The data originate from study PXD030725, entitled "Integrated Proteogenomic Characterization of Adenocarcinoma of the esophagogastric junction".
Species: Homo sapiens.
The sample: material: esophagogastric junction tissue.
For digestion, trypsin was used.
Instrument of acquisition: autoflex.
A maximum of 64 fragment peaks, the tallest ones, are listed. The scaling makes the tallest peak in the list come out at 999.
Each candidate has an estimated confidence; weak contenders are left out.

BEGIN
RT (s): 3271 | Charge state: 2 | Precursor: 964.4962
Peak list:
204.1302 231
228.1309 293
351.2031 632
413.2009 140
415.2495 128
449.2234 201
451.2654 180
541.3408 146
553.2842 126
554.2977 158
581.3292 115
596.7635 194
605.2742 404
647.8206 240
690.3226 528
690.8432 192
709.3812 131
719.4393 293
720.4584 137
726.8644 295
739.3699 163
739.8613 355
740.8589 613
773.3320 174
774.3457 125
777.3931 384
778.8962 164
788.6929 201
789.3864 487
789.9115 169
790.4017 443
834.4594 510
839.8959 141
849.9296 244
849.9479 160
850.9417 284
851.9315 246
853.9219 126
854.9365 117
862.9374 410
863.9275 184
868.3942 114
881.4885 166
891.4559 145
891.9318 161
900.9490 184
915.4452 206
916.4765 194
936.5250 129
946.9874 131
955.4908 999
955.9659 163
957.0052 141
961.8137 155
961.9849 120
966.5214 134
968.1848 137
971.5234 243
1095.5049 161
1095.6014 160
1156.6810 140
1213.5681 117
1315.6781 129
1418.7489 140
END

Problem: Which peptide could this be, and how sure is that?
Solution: VQFHTC(cam)AIHDLGVVFGK [confident, 99%]

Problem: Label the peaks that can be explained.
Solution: 204.1302 = y2, 351.2031 = y3, 719.4393 = y7, 834.4594 = y8, 971.5234 = y9, 1315.6781 = y12, 777.3931 = y14 2+, 850.9417 = y15 2+, 228.1309 = b2, 773.3320 = b6, 605.2742 = b10 2+, 690.3226 = b12 2+, 739.8613 = b13 2+, 789.3864 = b14 2+, 862.9374 = b15 2+, 891.4559 = b16 2+, 596.7635 = b10-NH3 2+, 853.9219 = b15-H2O 2+, 955.4908 = precursor-H2O 2+, 955.9659 = precursor-NH3 2+